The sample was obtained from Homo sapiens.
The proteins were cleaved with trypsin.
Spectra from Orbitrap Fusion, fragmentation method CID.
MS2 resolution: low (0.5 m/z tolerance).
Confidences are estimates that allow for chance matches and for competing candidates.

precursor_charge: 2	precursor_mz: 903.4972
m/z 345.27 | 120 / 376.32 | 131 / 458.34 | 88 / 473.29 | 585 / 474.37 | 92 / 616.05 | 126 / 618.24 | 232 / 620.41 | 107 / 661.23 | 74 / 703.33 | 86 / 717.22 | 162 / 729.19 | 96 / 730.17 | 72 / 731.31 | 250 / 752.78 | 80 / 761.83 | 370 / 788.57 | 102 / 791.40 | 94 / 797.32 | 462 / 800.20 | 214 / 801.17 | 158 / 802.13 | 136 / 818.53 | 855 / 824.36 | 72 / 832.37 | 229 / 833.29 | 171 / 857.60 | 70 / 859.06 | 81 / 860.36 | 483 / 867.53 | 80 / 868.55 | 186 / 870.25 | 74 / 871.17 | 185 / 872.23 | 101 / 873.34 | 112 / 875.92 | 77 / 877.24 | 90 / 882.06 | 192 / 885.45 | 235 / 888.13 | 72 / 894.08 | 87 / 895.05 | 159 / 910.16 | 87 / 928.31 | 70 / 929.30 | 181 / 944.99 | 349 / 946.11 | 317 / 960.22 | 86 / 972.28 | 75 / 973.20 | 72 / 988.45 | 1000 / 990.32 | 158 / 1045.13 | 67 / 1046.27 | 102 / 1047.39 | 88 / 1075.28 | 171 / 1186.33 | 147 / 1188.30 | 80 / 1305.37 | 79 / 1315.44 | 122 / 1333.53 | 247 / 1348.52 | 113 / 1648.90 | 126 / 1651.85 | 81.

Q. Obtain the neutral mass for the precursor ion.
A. M = (m/z − 1.00728) × 2 = 1804.980 Da.

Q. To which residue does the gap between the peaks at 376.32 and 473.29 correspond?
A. Observed difference: 96.97. Matching residue: proline (P). Residue mass: 97.05.

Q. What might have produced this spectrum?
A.
- (+229.16)-DIC(+57.02)IEQPTFPK(+229.16), probability 99%

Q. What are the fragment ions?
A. y1 (376.32); y2 (473.29); y3 (620.41); y5 (818.53); y9 (1348.52); b1 (345.27); b2 (458.34); b3 (618.24); b4 (731.31); b5 (860.36); b6 (988.45); b9 (1333.53); a5 (832.37); a4 or y4-H2O (703.33); y2 isotope (474.37)

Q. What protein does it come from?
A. Nipped-B-like protein (NIPBL, Q6KC79), residues 1874 to 1884.